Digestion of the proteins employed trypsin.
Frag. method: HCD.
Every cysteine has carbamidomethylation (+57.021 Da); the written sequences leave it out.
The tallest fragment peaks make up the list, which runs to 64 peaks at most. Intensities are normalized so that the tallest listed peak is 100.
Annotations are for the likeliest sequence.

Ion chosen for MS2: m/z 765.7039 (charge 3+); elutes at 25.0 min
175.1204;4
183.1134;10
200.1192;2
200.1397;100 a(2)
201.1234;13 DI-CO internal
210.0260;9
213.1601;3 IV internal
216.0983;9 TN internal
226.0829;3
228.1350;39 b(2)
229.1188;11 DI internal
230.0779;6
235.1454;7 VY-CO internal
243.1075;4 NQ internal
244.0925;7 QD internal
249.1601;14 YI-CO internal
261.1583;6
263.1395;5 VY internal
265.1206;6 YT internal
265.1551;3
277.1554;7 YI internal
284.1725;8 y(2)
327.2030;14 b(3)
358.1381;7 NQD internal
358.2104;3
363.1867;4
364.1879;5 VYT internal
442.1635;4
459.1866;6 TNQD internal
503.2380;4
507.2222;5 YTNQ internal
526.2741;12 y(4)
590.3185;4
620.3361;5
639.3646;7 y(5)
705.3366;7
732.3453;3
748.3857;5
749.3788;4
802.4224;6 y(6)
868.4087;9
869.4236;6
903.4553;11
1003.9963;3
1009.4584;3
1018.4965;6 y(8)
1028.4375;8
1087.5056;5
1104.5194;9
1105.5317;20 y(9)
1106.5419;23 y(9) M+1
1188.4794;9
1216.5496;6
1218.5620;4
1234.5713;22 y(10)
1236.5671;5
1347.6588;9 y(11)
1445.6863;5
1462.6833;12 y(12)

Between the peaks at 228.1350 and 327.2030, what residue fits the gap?
gap=99.0680; residue=valine (V); residue mass=99.0684

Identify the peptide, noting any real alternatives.
NIVYTNQDIESDTYINQHK (near certain)

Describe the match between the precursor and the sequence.
A theoretical m/z of 765.7011 puts the error at +3.6 ppm.